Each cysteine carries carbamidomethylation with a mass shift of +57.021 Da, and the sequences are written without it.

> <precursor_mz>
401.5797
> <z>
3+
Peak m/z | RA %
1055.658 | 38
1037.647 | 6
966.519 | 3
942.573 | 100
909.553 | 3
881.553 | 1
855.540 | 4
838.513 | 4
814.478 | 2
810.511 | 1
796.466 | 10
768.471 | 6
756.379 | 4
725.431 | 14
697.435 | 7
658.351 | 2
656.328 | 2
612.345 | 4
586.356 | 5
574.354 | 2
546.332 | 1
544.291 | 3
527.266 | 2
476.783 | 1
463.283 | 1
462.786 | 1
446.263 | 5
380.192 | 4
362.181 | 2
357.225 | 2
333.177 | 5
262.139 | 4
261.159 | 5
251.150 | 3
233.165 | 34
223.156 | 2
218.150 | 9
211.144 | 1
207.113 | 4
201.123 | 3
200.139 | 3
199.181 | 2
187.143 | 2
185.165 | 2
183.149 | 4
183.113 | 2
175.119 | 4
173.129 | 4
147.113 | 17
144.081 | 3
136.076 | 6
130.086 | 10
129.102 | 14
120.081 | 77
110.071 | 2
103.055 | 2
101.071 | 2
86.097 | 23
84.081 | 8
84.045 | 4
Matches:
* FLSLRPTGLAK: 0.99
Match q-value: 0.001
Neutral mass: 1201.717 Da
Residues whose order the peaks leave open: L4-R5, P6-L9
Annotated peaks: imm K-NH3 (84.081), imm L/I (86.097), imm F (120.081), y1-H2O (129.102), y1-NH3 (130.086), y1 (147.113), y2-H2O (200.139), y2-NH3 (201.123), y2 (218.150), a2 (233.165), b2 (261.159), internal SLR (357.225), y9-H2O 2+ (462.786), y6 (586.356), y7-NH3 (725.431), y8-NH3 (838.513), y8 (855.540), y9 (942.573), y10-H2O (1037.647), y10 (1055.658)

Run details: The sample is from Arabidopsis thaliana. Conditions of this sample: strain: Col-0; material: root; treatment: biotin 150 µM, 1 h; extract: streptavidin pull-down of biotinylated proteins. The enzyme used for digestion was trypsin. Data acquired on Q Exactive HF. Where isotope peaks gave a fragment's charge, it was converted to its singly charged m/z.